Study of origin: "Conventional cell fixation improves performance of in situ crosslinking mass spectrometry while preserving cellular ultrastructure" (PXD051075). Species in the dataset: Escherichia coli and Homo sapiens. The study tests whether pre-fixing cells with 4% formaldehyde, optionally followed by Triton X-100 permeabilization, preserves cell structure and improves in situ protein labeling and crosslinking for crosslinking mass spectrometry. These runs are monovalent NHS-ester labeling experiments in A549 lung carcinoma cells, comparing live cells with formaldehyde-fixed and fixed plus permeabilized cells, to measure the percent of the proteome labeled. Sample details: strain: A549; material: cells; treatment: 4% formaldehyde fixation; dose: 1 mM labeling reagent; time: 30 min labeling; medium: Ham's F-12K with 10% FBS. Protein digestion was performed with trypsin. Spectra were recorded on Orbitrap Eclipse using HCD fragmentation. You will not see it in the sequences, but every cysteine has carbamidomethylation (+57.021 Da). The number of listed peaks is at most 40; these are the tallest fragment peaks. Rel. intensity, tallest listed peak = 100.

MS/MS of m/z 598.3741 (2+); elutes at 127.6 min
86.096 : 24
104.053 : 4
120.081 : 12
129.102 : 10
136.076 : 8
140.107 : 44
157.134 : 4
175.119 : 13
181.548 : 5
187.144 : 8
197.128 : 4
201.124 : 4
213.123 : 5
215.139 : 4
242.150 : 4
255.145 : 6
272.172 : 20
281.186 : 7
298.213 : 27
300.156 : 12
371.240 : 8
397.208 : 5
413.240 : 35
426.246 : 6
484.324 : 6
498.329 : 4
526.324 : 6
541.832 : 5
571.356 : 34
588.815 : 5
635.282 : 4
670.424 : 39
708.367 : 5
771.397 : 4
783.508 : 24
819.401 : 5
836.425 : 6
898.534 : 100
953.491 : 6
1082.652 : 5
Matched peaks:
y1+ +R	175.119
y2+ +P	272.172
y3+ +V	371.240
y4+ +L	484.324
y5+ +S	571.356
y6+ +V	670.424
y7+ +I	783.508
y8+ +D	898.534
y9+ +K(prop)	1082.652
y9++	541.832
b2+ +LK(prop)	298.213
b3+ +D	413.240
b4+ +I	526.324
y2-NH3+	255.145
b2-NH3+	281.186
a4+	498.329
internal VP	197.128
internal SL	201.124
internal K(prop)D	300.156
imm. L/I	86.096
Ranking:
1) LK(prop)DIVSLVPR: very likely
Elemental formula: C55H98N14O15; Bonds covered: 9 of 9; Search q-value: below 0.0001; Protein: Fatty acid CoA ligase Acsl3 (ACSL3, O95573); Protein positions: 221-230; Organism: Homo sapiens